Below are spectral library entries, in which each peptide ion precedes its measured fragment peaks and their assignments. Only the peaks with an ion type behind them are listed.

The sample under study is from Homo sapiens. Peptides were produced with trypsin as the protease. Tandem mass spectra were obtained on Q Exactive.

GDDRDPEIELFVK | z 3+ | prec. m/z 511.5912
147.112/22 (y1) | 173.055/4 (b2) | 197.129/5 (y3^2) | 213.086/4 (internal DP) | 215.138/15 (internal EI-CO) | 227.102/13 (internal PE) | 243.134/21 (internal EI) | 246.180/21 (y2)
272.134/5 (internal DR) | 280.109/4 (b5^2) | 328.634/11 (b6^2) | 356.219/5 (internal IEL) | 387.159/8 (internal DDR) | 390.201/18 (internal ELF) | 393.156/4 (b7^2) | 393.248/26 (y3)
498.232/4 (internal RDPE) | 502.187/5 (internal DDRD) | 506.331/32 (y4) | 541.197/6 (b5-H2O) | 559.209/61 (b5) | 635.374/80 (y5) | 656.261/21 (b6) | 748.456/63 (y6)
757.308/18 (a7) | 785.304/100 (b7) | 859.495/4 (y7-H2O)
Probability correct: 0.99

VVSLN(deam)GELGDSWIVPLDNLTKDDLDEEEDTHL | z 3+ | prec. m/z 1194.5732
171.148/9 (a2) | 199.143/9 (b2) | 268.161/17 (b3-H2O) | 286.174/12 (b3) | 302.096/3 (internal N(deam)GE) | 370.207/7 (y3) | 381.248/5 (b4-H2O) | 387.200/2 (internal SWI)
415.179/3 (internal LN(deam)GE) | 485.236/2 (y4) | 553.295/3 (b6-H2O) | 614.275/2 (y5) | 682.338/2 (b7-H2O) | 700.345/2 (b7) | 743.312/3 (y6) | 872.359/8 (y7)
987.382/4 (y8) | 1054.491/3 (b11-H2O) | 1100.476/4 (y9) | 1215.494/5 (y10) | 1240.594/4 (b12-H2O) | 1330.511/6 (y11) | 1371.681/3 (b13) | 1458.622/4 (y12)
1534.724/2 (y27^2) | 1559.658/3 (y13) | 1583.212/3 (y28-H2O^2) | 1786.797/7 (y15) | 2093.938/13 (y18-H2O) | 2111.956/100 (y18) | 2193.029/2 (y19-H2O) | 2211.020/30 (y19)
2324.107/10 (y20) | 2510.185/10 (y21) | 2597.207/11 (y22) | 2712.255/6 (y23) | 2769.266/30 (y24) | 2882.349/18 (y25) | 3011.382/4 (y26) | 3068.412/11 (y27)
3183.439/32 (y28) | 3296.522/6 (y29) | 3383.543/12 (y30)
Probability correct: 0.99